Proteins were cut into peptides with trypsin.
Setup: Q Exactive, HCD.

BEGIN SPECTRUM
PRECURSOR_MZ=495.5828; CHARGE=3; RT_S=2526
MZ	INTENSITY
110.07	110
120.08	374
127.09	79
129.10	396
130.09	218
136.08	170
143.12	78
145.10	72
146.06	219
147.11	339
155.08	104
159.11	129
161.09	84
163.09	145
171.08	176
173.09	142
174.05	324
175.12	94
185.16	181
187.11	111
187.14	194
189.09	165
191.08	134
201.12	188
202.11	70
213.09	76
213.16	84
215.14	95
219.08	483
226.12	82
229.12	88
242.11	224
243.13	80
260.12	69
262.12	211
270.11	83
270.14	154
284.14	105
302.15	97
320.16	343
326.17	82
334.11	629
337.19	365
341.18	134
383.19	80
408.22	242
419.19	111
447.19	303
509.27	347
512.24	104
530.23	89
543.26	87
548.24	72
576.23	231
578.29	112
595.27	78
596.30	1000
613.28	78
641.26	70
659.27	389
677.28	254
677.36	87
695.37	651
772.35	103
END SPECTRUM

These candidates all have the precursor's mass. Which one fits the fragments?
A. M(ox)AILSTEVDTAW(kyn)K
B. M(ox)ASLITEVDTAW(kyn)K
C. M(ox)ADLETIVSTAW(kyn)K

M(ox)ADLETIVSTAW(kyn)K (C).

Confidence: 90%
Peak labels:
y1-H2O: 129.10
y1-NH3: 130.09
int TA-CO: 145.10
y1: 147.11
b2-CH4SO: 155.08
int VS-CO: 159.11
int ST-CO: 161.09
int ST-H2O: 171.08
int TA: 173.09
int IV-CO: 185.16
int VS: 187.11
int TI-CO: 187.14
int ST: 189.09
a2: 191.08
int DL-CO: 201.12
int IV: 213.16
int TI: 215.14
b2: 219.08
int DL: 229.12
int STA-H2O: 242.11
int LE: 243.13
int STA: 260.12
int AW(kyn): 262.12
b3-CH4SO: 270.11
y2-NH3: 320.16
b3: 334.11
y2: 337.19
b4-CH4SO: 383.19
y3: 408.22
a4: 419.19
b4: 447.19
y4: 509.27
b5-CH4SO: 512.24
a5: 548.24
b5: 576.23
y5-H2O: 578.29
y5: 596.30
b6-CH4SO: 613.28
b6-H2O: 659.27
b6: 677.28
y6-H2O: 677.36
y6: 695.37
b7-H2O: 772.35